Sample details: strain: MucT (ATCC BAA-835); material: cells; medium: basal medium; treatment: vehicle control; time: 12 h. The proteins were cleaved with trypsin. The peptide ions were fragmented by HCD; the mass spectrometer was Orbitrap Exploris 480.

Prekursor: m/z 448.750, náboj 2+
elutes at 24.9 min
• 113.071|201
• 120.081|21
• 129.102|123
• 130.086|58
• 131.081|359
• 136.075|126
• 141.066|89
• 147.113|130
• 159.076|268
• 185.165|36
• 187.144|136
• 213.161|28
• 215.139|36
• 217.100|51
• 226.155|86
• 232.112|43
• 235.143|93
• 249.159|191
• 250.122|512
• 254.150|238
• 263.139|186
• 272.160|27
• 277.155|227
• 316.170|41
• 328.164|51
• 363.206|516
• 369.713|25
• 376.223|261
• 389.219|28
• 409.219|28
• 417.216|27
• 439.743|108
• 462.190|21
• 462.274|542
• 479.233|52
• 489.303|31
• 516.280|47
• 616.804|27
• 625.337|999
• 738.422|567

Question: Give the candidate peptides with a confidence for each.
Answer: GTLYVICK
Match probability: 99%

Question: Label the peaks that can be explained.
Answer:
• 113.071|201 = unassigned
• 120.081|21 = unassigned
• 129.102|123 = y1-H2O
• 130.086|58 = y1-NH3
• 131.081|359 = a2
• 136.075|126 = imm(Y)
• 141.066|89 = b2-H2O
• 147.113|130 = y1
• 159.076|268 = b2
• 185.165|36 = internal VI-CO
• 187.144|136 = internal TL-CO
• 213.161|28 = internal VI
• 215.139|36 = internal TL
• 217.100|51 = internal IC
• 226.155|86 = unassigned
• 232.112|43 = y2-H2O
• 235.143|93 = internal YV-CO
• 249.159|191 = internal LY-CO
• 250.122|512 = y2
• 254.150|238 = b3-H2O
• 263.139|186 = internal YV
• 272.160|27 = b3
• 277.155|227 = internal LY
• 316.170|41 = internal VIC
• 328.164|51 = unassigned
• 363.206|516 = y3
• 369.713|25 = y6^2
• 376.223|261 = internal LYV
• 389.219|28 = unassigned
• 409.219|28 = unassigned
• 417.216|27 = b4-H2O
• 439.743|108 = precursor-H2O^2
• 462.190|21 = unassigned
• 462.274|542 = y4
• 479.233|52 = internal YVIC
• 489.303|31 = internal LYVI
• 516.280|47 = b5-H2O
• 616.804|27 = unassigned
• 625.337|999 = y5
• 738.422|567 = y6

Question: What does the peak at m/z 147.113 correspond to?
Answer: The peak at m/z 147.113 is the ion y1, which here means the last residue (K), charge 1+.

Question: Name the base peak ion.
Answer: Identity of m/z 625.337: y5 - the last 5 residues (YVICK), charge 1+.

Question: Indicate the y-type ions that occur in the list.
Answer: y1, y2, y3, y4, y5 and y6.

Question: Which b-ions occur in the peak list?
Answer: b2 and b3.